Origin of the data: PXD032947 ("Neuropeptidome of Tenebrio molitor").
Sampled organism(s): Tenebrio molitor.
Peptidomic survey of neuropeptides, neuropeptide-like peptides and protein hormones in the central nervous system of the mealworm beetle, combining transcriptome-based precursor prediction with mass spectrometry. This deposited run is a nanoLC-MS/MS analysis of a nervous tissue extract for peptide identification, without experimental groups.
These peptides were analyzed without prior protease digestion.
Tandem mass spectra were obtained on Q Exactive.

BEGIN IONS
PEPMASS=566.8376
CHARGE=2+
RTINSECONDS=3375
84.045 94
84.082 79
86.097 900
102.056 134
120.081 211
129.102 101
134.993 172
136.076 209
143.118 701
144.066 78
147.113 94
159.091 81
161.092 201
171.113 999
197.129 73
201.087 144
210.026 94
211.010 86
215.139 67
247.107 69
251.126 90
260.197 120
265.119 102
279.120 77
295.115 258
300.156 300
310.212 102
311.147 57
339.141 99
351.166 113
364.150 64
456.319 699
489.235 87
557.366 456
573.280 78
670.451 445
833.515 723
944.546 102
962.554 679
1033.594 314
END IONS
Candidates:
1. VAEYLTPVLK	99%
Molecular formula: C54H89N11O15 | Precursor error: +5.9 ppm | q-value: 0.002 | Observed mass: 1131.661 Da | Residues whose order the peaks leave open: P7-V8
Fragment ions: 171.113 is b2, 86.097 is Imm-L/I, 833.515 is y7, 143.118 is a2, 456.319 is y4, 962.554 is y8, 557.366 is y5, 670.451 is y6, 1033.594 is y9, 300.156 is b3, 136.076 is Imm-Y, 201.087 is internal AE, 102.056 is Imm-E, 260.197 is y2, 310.212 is internal PVL, 944.546 is y8-H2O, 129.102 is y1-H2O, 147.113 is y1, 84.045 is Imm-E-H2O, 84.082 is Imm-K-NH3, 197.129 is internal PV, 215.139 is internal LT, 364.150 is internal AEY